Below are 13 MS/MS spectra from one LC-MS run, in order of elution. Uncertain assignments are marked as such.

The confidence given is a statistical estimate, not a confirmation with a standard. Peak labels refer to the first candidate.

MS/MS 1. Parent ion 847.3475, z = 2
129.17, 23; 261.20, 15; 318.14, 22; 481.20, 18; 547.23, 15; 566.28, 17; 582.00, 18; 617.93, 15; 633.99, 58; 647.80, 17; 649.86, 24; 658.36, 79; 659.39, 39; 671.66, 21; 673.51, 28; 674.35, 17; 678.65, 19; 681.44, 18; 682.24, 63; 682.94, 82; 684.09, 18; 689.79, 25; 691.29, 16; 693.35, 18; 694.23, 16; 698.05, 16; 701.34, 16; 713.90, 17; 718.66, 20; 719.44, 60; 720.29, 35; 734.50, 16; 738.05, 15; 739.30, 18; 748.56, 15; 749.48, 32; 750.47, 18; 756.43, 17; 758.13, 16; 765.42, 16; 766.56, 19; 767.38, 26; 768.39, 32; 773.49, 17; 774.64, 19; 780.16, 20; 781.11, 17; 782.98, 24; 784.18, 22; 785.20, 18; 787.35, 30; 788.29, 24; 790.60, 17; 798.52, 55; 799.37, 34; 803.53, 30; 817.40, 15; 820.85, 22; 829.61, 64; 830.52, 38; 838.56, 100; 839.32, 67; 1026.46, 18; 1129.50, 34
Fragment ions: 261.20 y2+; 318.14 y3+; 481.20 y4+; 767.38 y7+; 1026.46 y10+; 1129.50 y11+; 633.99 y12++; 682.24 y13++; 739.30 y14++; 782.98 y15++; 129.17 y1-H2O+; 693.35 y6-NH3+; 547.23 b5-H2O+; 838.56 prec-H2O++
Top hit: ESNPHCGSDGQTYGNK
Confidence: 99%
Other candidates: nothing close
Precursor error: +0.4 ppm; Share of listed intensity explained: 25%; Bond coverage: 10 of 15; Measured neutral mass: 1692.680 Da

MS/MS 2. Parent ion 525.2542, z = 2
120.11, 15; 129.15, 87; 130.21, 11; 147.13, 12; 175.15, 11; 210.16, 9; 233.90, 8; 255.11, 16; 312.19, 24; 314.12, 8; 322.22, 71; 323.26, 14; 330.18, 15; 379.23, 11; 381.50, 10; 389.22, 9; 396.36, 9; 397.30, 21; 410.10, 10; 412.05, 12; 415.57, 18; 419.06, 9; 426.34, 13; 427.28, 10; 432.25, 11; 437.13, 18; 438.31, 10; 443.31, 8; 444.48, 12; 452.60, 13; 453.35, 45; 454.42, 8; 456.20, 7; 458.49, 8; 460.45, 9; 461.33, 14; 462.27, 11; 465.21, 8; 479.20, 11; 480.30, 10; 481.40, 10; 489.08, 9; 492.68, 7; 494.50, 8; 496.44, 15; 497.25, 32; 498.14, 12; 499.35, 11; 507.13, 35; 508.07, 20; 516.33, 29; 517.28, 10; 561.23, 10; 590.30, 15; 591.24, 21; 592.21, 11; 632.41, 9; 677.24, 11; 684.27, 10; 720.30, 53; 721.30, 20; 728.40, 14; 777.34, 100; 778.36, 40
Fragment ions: 175.15 y1+; 322.22 y2+; 437.13 y3+; 720.30 y6+; 777.34 y7+; 389.22 y7++; 453.35 y8++; 330.18 b4+; 728.40 b8+; 255.11 b3-H2O+; 312.19 b4-H2O+; 456.20 a6+; 516.33 prec-H2O++; 120.11 F immonium; 721.30 y6+ iso1; 778.36 y7+ iso1
Top hit: GSKGPGEDFR
Confidence: 99%
Other candidates: nothing close
Precursor error: +0.1 ppm; Share of listed intensity explained: 43%; Bond coverage: 6 of 9; Measured neutral mass: 1048.494 Da

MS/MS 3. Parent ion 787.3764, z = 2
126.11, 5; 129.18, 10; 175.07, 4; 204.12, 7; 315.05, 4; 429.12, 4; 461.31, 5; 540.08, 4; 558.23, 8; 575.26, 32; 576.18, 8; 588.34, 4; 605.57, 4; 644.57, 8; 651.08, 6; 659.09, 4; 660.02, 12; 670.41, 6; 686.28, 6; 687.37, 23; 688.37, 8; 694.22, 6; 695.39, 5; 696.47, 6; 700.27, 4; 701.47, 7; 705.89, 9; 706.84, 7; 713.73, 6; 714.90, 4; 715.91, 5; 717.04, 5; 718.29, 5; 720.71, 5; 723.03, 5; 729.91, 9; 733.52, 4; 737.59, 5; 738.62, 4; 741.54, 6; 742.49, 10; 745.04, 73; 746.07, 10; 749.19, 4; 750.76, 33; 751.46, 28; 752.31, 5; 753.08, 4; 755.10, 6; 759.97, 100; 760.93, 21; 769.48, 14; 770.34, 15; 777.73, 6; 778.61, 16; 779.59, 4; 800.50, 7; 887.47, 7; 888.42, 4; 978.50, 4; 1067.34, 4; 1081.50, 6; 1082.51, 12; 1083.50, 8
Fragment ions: 175.07 y1+; 461.31 y4+; 687.37 y6+; 800.50 y7+; 729.91 y13++; 887.47 b8+; 670.41 y6-NH3+; 778.61 prec-H2O++; 688.37 y6+ iso1; 888.42 b8+ iso1
Top hit: DEGSEQKIPEATNR
Confidence: 40%
Other candidates: nothing close
Measured neutral mass: 1572.738 Da

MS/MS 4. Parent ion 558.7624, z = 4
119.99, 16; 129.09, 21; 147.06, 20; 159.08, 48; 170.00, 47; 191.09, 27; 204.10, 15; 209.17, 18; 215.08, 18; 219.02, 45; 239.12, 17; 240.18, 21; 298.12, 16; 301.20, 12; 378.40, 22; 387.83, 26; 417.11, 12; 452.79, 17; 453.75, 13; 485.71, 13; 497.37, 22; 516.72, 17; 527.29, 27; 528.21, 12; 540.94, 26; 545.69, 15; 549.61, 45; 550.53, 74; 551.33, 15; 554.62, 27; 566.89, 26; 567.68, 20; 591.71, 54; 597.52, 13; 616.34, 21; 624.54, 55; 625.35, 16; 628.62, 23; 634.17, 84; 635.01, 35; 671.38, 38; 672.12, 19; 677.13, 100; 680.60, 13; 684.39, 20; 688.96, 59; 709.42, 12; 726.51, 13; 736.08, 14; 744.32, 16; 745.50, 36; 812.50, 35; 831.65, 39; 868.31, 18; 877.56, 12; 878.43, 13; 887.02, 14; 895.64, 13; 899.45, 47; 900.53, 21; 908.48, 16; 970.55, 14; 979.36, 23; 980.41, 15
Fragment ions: 452.79 y7++; 624.54 y10++; 417.11 y10+++; 688.96 y11++; 745.50 y12++; 831.65 y14++; 895.64 y15++; 597.52 y15+++; 550.53 b9++; 298.12 b2-NH3+; 159.08 W immonium
Top hit: WQQQGDLQDTKEN[Deamidated]REEAR
Confidence: 60%
Other candidates: WQQQGDLQ[Deamidated]DTKENREEAR (confidence 25%)
The site of the modification is ambiguous.
Measured neutral mass: 2231.020 Da

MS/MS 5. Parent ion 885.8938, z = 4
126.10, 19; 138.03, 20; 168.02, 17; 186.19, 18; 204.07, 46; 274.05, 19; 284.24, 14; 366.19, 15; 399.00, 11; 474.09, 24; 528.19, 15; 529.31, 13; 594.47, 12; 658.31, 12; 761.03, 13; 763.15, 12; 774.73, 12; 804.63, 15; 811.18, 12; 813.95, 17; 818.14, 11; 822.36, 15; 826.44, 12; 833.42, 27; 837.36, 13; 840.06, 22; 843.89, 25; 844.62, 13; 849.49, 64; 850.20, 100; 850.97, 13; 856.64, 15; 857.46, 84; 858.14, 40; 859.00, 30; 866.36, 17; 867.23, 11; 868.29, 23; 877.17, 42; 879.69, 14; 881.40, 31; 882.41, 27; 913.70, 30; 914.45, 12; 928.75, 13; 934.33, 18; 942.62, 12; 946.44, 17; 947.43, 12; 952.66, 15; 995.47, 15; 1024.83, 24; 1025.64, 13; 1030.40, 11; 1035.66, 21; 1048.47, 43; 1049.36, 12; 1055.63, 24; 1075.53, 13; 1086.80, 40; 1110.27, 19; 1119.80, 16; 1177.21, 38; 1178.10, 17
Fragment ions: 946.44 y9+; 1075.53 y10+; 811.18 y24+++; 1048.47 y31+++; 1086.80 y32+++; 284.24 b3+; 399.00 b4+; 813.95 b16++; 849.49 b17++; 913.70 b19++; 1119.80 b23++; 1177.21 b24++; 658.31 a7+; 995.47 a10+ or y29+++; 881.40 prec-H2O++++; 947.43 y9+ iso1
Top hit: DPADASEAHESSSRGEAGAPGEEDIQ[Deamidated]GPTKADTEK
Confidence: 30%
Other candidates: nothing close
Measured neutral mass: 3539.546 Da

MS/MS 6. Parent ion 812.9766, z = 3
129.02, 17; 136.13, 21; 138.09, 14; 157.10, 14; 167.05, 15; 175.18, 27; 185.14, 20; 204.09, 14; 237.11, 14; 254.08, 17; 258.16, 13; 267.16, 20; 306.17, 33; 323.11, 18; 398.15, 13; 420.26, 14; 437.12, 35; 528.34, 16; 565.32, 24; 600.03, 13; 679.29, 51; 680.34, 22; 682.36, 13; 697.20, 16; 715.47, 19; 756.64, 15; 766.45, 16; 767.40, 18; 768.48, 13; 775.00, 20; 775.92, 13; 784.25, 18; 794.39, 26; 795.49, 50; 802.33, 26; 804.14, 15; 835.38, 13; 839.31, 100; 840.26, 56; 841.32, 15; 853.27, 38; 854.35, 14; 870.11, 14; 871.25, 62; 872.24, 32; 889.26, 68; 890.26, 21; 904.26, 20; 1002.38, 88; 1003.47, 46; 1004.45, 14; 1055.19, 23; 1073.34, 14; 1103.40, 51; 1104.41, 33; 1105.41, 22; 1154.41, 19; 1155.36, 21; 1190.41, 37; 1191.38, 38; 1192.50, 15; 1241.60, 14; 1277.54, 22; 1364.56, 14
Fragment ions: 175.18 y1+; 306.17 y2+; 437.12 y3+; 565.32 y4+; 679.29 y5+; 839.31 y6+; 1002.38 y7+; 1103.40 y8+; 1190.41 y9+; 1277.54 y10+; 1364.56 y11+; 775.00 y13++; 1154.41 y20++; 267.16 b2+; 398.15 b3+; 802.33 b7+; 889.26 b8+; 1073.34 b10+; 157.10 y1-H2O+; 697.20 b6-H2O+; 784.25 b7-H2O+; 528.34 b10-H2O++; 420.26 y6++ or y3-NH3+; 871.25 b8-H2O+ or b16-H2O++; 136.13 Y immonium; 680.34 y5+ iso1; 840.26 y6+ iso1; 890.26 b8+ iso1; 1003.47 y7+ iso1; 1104.41 y8+ iso1
Top hit: Q[Deamidated]HMDSDSSPSSSSTYC[Carbamidomethyl]NQMMR
Confidence: 98%
Other candidates: nothing close
Precursor error: -0.3 ppm; Share of listed intensity explained: 61%; Bond coverage: 16 of 20; Measured neutral mass: 2435.908 Da

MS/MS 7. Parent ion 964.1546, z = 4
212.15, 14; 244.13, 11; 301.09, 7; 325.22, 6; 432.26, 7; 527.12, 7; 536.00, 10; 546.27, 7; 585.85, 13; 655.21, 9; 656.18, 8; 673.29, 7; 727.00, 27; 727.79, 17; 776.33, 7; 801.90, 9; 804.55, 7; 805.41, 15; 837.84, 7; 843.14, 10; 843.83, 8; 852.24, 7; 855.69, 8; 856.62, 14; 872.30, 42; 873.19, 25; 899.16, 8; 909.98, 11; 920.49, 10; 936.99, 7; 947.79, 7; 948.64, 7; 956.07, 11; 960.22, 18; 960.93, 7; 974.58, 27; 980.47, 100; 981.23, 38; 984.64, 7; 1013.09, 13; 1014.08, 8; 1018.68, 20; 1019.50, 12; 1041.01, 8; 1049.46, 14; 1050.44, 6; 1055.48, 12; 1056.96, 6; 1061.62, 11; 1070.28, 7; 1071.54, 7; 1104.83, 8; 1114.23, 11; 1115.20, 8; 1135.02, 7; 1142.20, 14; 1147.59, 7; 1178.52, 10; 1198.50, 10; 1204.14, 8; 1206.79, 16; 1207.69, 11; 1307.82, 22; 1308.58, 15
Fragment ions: 432.26 y3+; 546.27 y4+; 776.33 y6+; 1071.54 y9+; 585.85 y10++; 920.49 y16++; 1049.46 y18++; 1114.23 y19++; 1178.52 y20++; 843.14 y22+++; 1307.82 y23++; 872.30 y23+++; 909.98 y24+++; 980.47 y26+++; 1018.68 y27+++; 244.13 b2+; 301.09 b3+; 673.29 b6+; 527.12 b5-NH3+; 655.21 b6-H2O+
Top hit: DQGNQ[Deamidated]EQDPNISNGEEEEEKEPGEVGTHN[Deamidated]DNQER
Confidence: 30%
Other candidates: DQGNQEQDPNISNGEEEEEKEPGEVGTHN[Deamidated]DNQER as its M+1 isotope (confidence 30%); DQGN[Deamidated]QEQDPNISNGEEEEEKEPGEVGTHN[Deamidated]DNQER (confidence 20%); DQGNQ[Deamidated]EQDPNISNGEEEEEKEPGEVGTHNDN[Deamidated]QER (confidence 5%)
Measured neutral mass: 3852.589 Da

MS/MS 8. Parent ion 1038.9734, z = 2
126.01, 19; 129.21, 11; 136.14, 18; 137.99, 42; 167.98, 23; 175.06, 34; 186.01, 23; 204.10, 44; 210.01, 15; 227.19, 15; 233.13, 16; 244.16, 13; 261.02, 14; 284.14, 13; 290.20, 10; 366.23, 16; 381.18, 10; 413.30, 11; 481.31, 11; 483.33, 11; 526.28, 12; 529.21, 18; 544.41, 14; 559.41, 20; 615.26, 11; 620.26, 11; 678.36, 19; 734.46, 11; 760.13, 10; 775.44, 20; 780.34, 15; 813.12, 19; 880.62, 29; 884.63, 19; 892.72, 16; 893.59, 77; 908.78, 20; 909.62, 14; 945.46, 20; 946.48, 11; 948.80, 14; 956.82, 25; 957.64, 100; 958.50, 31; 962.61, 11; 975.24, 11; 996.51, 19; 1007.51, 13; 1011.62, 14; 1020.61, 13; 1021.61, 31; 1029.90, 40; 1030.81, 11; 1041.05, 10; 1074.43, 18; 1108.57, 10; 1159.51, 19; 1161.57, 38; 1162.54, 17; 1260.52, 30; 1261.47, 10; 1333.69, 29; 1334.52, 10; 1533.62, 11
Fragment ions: 175.06 y1+; 559.41 y5+; 775.44 y7+; 945.46 y9+; 1074.43 y10+; 1161.57 y11+; 1333.69 y13+; 1533.62 y15+; 880.62 y17++; 957.64 y19++; 261.02 b2+; 544.41 b5+; 615.26 b6+; 526.28 b5-H2O+; 233.13 a2+; 290.20 y2+ or a3+; 1029.90 prec-H2O++; 946.48 y9+ iso1; 1162.54 y11+ iso1; 1334.52 y13+ iso1
Top hit: YPGPQ[Deamidated]AEGDSEGLSQ[Deamidated]GLVDR
Confidence: 98%
Other candidates: nothing close
Precursor error: +1.9 ppm; Share of listed intensity explained: 37%; Bond coverage: 12 of 19; Measured neutral mass: 2075.932 Da

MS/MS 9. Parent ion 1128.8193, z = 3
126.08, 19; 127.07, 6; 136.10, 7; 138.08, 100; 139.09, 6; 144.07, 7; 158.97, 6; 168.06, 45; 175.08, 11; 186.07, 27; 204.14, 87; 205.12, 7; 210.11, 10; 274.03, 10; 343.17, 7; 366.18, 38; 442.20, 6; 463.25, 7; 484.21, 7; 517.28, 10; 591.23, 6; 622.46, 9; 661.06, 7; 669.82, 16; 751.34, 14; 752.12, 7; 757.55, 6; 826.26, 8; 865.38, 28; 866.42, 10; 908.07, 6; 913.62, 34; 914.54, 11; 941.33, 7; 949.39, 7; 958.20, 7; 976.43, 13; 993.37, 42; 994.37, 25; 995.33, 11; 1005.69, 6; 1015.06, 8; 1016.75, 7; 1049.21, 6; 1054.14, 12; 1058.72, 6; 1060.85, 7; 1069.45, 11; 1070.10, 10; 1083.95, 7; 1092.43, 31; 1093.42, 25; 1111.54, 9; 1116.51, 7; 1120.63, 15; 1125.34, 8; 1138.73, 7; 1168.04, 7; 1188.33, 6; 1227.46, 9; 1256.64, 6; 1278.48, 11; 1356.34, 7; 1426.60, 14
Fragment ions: 175.08 y1+; 168.06 y2++; 463.25 y3+; 591.23 y4+; 751.34 y5+; 865.38 y6+; 993.37 y7+; 1092.43 y8+; 1278.48 y9+; 1015.06 y16++; 826.26 b7+; 1069.45 b9+; 1054.14 b19++; 976.43 y7-NH3+; 949.39 y15-H2O++; 1227.46 a11+; 136.10 Y immonium; 158.97 W immonium; 866.42 y6+ iso1; 994.37 y7+ iso1; 1093.42 y8+ iso1
Top hit: LSSQC[Carbamidomethyl]LHQN[Deamidated]GETLYNSGDTWVQNC[Carbamidomethyl]QQC[Carbamidomethyl]R
Confidence: 70%
Other candidates: LSSQC[Carbamidomethyl]LHQ[Deamidated]NGETLYNSGDTWVQNC[Carbamidomethyl]QQC[Carbamidomethyl]R (confidence 10%)
The site of the modification is ambiguous.
Measured neutral mass: 3383.436 Da

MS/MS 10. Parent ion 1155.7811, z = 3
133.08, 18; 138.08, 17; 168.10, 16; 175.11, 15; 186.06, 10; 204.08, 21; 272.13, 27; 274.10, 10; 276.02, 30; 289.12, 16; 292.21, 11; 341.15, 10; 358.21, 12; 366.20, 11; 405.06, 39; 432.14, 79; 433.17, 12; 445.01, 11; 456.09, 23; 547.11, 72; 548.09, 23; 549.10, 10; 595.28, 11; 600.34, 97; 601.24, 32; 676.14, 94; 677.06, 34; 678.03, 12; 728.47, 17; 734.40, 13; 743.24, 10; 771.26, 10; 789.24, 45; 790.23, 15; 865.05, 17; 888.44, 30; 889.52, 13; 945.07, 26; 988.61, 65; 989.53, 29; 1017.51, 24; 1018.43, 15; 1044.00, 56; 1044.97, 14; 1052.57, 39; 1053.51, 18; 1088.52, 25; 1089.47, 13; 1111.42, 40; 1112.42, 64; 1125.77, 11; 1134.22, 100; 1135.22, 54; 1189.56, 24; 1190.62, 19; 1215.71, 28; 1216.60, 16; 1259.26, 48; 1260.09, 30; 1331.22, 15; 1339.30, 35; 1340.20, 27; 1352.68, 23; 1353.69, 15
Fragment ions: 175.11 y1+; 276.02 y2+; 600.34 y5+; 728.47 y6+; 888.44 y7+; 445.01 y7++; 1017.51 y8+; 1088.52 y9+; 1189.56 y10+; 595.28 y10++; 1352.68 y11+; 734.40 y12++; 865.05 y14++; 945.07 y15++; 988.61 y16++; 1052.57 y17++; 1134.22 y18++; 1215.71 y19++; 1259.26 y20++; 1339.30 y21++; 272.13 b2+; 432.14 b3+; 547.11 b4+; 676.14 b5+; 789.24 b6+; 358.21 y3-NH3+; 771.26 b6-H2O+; 433.17 b3+ iso1; 548.09 b4+ iso1; 601.24 y5+ iso1; 677.06 b5+ iso1; 790.23 b6+ iso1; 889.52 y7+ iso1; 1018.43 y8+ iso1; 1089.47 y9+ iso1; 1190.62 y10+ iso1; 1353.69 y11+ iso1
Top hit: C[Pyro-carbamidomethyl]QC[Carbamidomethyl]DELC[Carbamidomethyl]SYYQSC[Carbamidomethyl]C[Carbamidomethyl]TDYTAEC[Carbamidomethyl]KPQVTR
Confidence: 75%
Other candidates: nothing close
Measured neutral mass: 3464.321 Da

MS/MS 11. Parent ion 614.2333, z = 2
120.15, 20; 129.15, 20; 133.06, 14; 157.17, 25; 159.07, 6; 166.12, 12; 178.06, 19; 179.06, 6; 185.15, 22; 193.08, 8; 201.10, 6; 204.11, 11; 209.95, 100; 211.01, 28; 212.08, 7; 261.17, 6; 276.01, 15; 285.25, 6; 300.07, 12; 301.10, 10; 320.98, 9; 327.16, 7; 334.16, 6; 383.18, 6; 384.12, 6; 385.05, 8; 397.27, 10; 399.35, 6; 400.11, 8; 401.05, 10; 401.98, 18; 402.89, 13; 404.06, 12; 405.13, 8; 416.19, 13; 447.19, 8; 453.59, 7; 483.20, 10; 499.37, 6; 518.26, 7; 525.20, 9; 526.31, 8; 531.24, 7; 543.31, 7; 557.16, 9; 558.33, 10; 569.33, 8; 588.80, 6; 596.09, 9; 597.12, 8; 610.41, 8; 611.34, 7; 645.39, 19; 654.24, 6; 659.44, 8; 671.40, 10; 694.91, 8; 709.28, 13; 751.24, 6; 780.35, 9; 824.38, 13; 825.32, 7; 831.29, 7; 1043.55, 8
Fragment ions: 166.12 y1+; 397.27 y3+; 557.16 y4+; 824.38 y7+; 276.01 b2+; 558.33 b5+; 671.40 b6+; 831.29 b7+; 483.20 b4-H2O+; 654.24 b6-NH3+; 120.15 F immonium; 825.32 y7+ iso1
Top hit: DC[Carbamidomethyl]QPGLC[Carbamidomethyl]C[Carbamidomethyl]AF
Confidence: 85%
Other candidates: nothing close
Precursor error: +0.2 ppm; Share of listed intensity explained: 17%; Bond coverage: 6 of 9; Measured neutral mass: 1226.452 Da

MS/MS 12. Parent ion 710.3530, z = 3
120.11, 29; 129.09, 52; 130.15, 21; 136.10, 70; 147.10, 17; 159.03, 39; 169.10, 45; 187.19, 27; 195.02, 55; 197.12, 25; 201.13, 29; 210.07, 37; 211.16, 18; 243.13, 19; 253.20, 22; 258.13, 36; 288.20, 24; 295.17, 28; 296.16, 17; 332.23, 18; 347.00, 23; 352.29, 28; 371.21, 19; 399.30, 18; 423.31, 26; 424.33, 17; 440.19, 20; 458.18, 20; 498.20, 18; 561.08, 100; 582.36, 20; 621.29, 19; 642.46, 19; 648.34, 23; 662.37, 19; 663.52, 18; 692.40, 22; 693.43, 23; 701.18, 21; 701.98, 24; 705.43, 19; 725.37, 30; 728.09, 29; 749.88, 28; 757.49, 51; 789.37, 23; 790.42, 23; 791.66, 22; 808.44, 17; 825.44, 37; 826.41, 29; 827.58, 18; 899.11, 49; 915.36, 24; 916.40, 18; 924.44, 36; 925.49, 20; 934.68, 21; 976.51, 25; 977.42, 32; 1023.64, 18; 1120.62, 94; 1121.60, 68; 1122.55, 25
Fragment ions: 147.10 y1+; 332.23 y3+; 582.36 y5+; 825.44 y7+; 924.44 y8+; 1023.64 y9+; 1120.62 y10+; 561.08 y10++; 642.46 y11++; 187.19 b2+; 258.13 b3+; 789.37 b8+; 129.09 y1-H2O+; 243.13 y2-H2O+; 808.44 y7-NH3+; 169.10 b2-H2O+; 371.21 b4-H2O+; 458.18 b5-H2O+; 136.10 Y immonium; 159.03 W immonium; 925.49 y8+ iso1; 1121.60 y10+ iso1
Top hit: EGAMSAQ[Deamidated]LGYPVVGWHIANK
Confidence: 85%
Other candidates: nothing close
Precursor error: -1.9 ppm; Share of listed intensity explained: 43%; Bond coverage: 11 of 19; Measured neutral mass: 2128.037 Da

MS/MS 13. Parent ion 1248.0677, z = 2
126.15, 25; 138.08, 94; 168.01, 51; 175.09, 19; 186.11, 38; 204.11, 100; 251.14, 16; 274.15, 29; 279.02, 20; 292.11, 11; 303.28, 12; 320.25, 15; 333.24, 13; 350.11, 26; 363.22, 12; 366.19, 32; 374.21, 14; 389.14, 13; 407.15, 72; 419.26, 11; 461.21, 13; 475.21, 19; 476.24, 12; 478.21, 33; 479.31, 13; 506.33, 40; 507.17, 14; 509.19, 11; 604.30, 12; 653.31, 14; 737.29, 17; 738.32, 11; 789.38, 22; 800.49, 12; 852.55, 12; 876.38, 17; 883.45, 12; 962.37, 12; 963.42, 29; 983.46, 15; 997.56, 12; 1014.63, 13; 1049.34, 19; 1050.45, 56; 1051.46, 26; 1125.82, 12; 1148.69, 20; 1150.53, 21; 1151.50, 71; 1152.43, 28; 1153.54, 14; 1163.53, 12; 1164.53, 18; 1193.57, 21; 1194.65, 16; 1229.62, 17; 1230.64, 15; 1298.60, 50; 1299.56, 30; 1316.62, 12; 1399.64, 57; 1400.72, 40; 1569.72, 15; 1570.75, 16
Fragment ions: 175.09 y1+; 303.28 y2+; 374.21 y3+; 475.21 y4+; 604.30 y5+; 789.38 y7+; 876.38 y8+; 963.42 y9+; 1050.45 y10+; 1151.50 y11+; 1298.60 y12+; 1399.64 y13+; 1569.72 y15+; 279.02 b2+; 350.11 b3+; 407.15 b4+; 506.33 b5+; 653.31 b6+; 983.46 b10+; 389.14 b4-H2O+; 251.14 a2+; 478.21 a5+; 1316.62 a13+; 507.17 b5+ iso1; 1051.46 y10+ iso1; 1152.43 y11+ iso1; 1299.56 y12+ iso1; 1400.72 y13+ iso1; 1570.75 y15+ iso1
Top hit: DYAGVFSDAGLTFTSSSGQQ[Deamidated]TAQR
Confidence: 90%
Other candidates: DYAGVFSDAGLTFTSSSGQ[Deamidated]QTAQR (confidence 5%)
The site of the modification is ambiguous.
Precursor error: -1.6 ppm; Share of listed intensity explained: 51%; Bond coverage: 19 of 23; Measured neutral mass: 2494.121 Da

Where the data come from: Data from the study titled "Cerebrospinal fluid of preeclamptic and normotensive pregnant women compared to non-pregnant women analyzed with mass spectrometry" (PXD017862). Source organism: Homo sapiens. Experimental condition: material: cerebrospinal fluid; clinical group: non-pregnant. Digestion enzyme: trypsin. Instrument: Orbitrap Fusion Lumos, HCD. Fragment tolerance: 0.5 m/z.